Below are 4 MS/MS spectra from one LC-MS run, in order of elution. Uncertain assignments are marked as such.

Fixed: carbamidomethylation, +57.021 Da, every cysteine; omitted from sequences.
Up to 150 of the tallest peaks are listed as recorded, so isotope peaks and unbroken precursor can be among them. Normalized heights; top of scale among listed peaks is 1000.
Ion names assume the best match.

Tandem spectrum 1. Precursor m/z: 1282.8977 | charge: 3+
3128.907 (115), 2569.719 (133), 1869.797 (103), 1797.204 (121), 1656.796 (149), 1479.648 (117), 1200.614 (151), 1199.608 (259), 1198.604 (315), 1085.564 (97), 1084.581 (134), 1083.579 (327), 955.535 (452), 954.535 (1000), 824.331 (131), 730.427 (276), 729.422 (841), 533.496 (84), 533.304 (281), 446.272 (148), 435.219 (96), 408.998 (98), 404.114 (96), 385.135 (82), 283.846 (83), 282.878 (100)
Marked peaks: {"446.27": "y4", "533.30": "y5", "729.42": "y7", "730.43": "y7 13C", "824.33": "b7", "954.54": "y9", "955.54": "y9 13C", "1083.58": "y10", "1084.58": "y10 13C", "1198.60": "y11", "1199.61": "y11 13C", "1200.61": "y11 13C2", "1656.80": "y15"}
Best match: LTSDYEDTADEGGTYTDNELDETLDEPQPVSAISR - toss-up, 60%

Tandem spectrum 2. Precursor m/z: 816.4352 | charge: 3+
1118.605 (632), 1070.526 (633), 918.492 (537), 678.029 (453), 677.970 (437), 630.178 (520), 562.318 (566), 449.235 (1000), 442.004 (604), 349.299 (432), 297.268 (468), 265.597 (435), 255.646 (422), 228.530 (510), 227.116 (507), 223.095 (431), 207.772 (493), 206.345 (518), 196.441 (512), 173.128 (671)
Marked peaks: {"449.24": "y5", "562.32": "y6", "918.49": "y9", "1070.53": "b9-H2O", "1118.61": "y11"}
Best match: LCDRLELTSLQSLNEILASGSK - toss-up, 60%

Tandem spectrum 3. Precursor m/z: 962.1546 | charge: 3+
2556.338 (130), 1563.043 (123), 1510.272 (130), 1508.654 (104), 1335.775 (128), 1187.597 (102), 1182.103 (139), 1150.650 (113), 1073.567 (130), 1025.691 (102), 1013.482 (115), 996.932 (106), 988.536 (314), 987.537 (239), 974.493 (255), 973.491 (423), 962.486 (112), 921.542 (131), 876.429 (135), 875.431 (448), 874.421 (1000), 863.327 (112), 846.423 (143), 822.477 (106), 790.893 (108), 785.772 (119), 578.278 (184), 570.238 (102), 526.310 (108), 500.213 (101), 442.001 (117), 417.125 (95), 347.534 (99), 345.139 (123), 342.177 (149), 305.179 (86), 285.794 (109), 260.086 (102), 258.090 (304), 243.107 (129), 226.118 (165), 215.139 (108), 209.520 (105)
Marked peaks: {"215.14": "a2", "305.18": "y3", "342.18": "int(QNV)", "345.14": "int(ASGE)", "500.21": "b4", "578.28": "y6", "874.42": "y9", "875.43": "y9 13C", "876.43": "y9 13C2", "973.49": "y10", "974.49": "y10 13C"}
Best match: ELPCPNTSIGQFLIQNVVPQASGESAK - toss-up, 60%

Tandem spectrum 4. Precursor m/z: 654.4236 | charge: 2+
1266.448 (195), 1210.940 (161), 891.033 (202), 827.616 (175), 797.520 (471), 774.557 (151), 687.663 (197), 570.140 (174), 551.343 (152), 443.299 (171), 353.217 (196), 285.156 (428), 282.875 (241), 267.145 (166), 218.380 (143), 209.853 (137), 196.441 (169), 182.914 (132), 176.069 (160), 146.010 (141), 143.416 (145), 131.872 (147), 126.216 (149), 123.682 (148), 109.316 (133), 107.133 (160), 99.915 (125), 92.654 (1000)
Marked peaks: {"267.15": "b3-H2O", "285.16": "b3", "797.52": "y7"}
Best match: LNGILPLVSLLR - toss-up, 60%

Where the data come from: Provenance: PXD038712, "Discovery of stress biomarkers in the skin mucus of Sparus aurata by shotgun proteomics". Organism of origin: Sparus aurata. Sample conditions: material: skin mucus; treatment: hypoxia. Peptides were generated by digestion with trypsin. The mass spectrometer was Q Exactive.